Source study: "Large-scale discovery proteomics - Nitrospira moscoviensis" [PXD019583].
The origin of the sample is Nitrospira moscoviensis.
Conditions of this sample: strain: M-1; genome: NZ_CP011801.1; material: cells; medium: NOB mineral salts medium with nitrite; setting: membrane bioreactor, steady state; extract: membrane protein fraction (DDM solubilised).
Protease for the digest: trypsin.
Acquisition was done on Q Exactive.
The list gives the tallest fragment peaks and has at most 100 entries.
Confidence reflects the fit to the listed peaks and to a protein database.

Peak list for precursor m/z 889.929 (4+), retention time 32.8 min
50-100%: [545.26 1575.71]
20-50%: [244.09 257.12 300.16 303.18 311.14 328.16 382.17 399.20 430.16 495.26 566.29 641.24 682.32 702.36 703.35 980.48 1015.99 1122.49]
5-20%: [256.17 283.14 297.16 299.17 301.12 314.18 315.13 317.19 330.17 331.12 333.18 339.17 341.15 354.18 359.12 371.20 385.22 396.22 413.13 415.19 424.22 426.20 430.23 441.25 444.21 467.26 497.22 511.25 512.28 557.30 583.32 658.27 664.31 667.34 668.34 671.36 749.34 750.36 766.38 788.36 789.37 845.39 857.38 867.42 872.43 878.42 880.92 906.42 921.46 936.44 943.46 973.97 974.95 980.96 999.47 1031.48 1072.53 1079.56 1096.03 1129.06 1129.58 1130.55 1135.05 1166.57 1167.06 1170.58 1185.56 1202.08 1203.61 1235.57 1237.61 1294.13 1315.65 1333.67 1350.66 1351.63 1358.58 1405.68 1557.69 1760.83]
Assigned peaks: 333.18 (y3 +DAK), 545.26 (y5 +PD), 682.32 (y6 +H), 845.39 (y7 +Y), 1122.49 (y10 +GGY), 1235.57 (y11 +I), 1575.71 (y14 +PQD), 788.36 (y14++), 1760.83 (y16 +GK), 880.92 (y16++), 980.48 (y18++ +AQ), 1015.99 (y19++ +A), 1072.53 (y20++ +L), 1129.06 (y21++ +L), 1294.13 (y24++ +NSE), 1350.66 (y25++ +I), 943.46 (y26+++ +Q), 300.16 (b3 +DLA), 415.19 (b4 +D), 658.27 (b6 +NE), 857.38 (b8 +AQ), 664.31 (y6-H2O), 1557.69 (y14-H2O), 936.44 (y17-NH3++), 1405.68 (y26-H2O++), 641.24 (b6-NH3), 1237.61 (b24-H2O++), 256.17 (int. LAA), 257.12 (int. AQG), 301.12 (int. ADN), 314.18 (int. QGK), 315.13 (int. NEA), 328.16 (int. AAQG), 330.17 (int. SEL), 331.12 (int. NSE), 341.15 (int. PQD), 359.12 (int. DNE), 385.22 (int. AQGK), 430.16 (int. ADNE), 444.21 (int. INSE), 511.25 (int. PQDIG)
Best match: DLADNEAQINSELLAAQGKPQDIGGYYHPDDAK, 99%
Modifications: none
Calculated monoisotopic mass: 3555.6754 Da
Explained intensity: 48%
Bonds covered: 18 of 32
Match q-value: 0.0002
Observed mass: 3555.687 Da